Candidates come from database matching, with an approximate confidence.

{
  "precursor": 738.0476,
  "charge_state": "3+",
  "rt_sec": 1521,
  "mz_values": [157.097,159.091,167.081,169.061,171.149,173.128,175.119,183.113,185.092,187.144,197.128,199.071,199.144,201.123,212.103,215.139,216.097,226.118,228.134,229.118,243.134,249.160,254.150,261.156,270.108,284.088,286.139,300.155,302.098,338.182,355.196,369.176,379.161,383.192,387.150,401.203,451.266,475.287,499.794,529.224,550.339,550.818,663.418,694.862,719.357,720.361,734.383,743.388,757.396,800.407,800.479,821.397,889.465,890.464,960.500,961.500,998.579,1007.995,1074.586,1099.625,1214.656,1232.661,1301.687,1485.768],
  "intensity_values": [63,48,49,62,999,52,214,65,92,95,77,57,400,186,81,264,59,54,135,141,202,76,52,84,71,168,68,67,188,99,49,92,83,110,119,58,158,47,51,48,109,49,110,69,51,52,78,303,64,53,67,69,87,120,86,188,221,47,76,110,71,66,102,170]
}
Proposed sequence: VVEGDLNPSSDTPTHLVLYR
P(correct): 0.99
Competing matches: -
Theoretical neutral mass: 2211.1172 Da
Error: +1.7 ppm
Bonds covered: 14 of 19
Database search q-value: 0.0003
Measured neutral mass: 2211.121 Da
Stretches of unproven order: E3-L6, P13-T14
Marked peaks: 157.097 int(PS-CO), 167.081 int(PS-H2O), 171.149 a_2, 175.119 y_1, 185.092 int(PS), 199.144 b_2, 201.123 int(VE-CO), 212.103 int(NP), 228.134 int(LN), 229.118 int(VE), 284.088 int(EGD-H2O), 286.139 int(VEG), 300.155 int(TPT), 302.098 int(EGD), 338.182 y_2, 387.150 int(PSSD), 451.266 y_3, 499.794 y_8^2, 550.339 y_4, 663.418 y_5, 694.862 y_12^2, 734.383 y_13-H2O^2, 743.388 y_13^2, 800.407 y_14^2, 800.479 y_6, 998.579 y_8, 1099.625 y_9, 1214.656 y_10, 1301.687 y_11, 1485.768 y_13

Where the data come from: Digested with trypsin. MS/MS on Q Exactive, fragmentation by HCD.